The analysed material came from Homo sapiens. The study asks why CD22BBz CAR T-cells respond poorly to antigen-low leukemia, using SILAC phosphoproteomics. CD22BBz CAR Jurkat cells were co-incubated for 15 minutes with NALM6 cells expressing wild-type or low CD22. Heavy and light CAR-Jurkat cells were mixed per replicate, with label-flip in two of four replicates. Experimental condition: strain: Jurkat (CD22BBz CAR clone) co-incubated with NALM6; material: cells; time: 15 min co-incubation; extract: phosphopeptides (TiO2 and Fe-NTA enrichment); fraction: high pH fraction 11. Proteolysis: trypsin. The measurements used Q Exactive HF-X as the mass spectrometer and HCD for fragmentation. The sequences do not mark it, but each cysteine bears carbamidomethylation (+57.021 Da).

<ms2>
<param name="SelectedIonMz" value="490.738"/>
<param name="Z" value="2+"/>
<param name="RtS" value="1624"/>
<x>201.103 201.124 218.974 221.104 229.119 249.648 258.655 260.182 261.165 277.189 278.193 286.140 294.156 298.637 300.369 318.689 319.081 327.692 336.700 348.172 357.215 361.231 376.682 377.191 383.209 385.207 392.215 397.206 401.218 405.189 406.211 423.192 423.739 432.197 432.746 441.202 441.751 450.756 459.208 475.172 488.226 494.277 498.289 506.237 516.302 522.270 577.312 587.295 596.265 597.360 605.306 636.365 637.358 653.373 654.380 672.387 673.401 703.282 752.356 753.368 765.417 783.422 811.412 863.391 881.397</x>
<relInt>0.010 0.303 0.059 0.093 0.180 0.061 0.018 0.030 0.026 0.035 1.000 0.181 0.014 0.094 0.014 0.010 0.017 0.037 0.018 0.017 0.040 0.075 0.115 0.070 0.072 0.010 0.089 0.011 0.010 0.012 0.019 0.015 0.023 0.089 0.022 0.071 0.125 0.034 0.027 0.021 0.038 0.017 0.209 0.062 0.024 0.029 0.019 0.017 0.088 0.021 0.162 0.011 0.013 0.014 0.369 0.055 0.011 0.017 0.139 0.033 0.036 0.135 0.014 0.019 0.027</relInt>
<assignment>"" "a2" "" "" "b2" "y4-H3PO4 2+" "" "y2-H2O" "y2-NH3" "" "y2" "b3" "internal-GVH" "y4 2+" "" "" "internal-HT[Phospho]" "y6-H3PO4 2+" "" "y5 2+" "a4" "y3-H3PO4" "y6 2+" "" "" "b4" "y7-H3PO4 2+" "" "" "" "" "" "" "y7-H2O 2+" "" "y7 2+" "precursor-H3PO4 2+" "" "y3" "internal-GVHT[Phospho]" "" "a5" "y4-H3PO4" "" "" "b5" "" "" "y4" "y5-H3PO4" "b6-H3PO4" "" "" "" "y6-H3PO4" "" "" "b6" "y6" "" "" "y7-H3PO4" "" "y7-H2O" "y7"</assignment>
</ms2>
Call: VEGVHT[Phospho]PR[Label:13C(6)]
How sure: 0.99
PTMs: phosphorylation on T6 and a heavy SILAC label on R8 | Chemical formula: C32[13C]6H64N13O15P | Matched intensity: 81% | Observed mass: 979.461 Da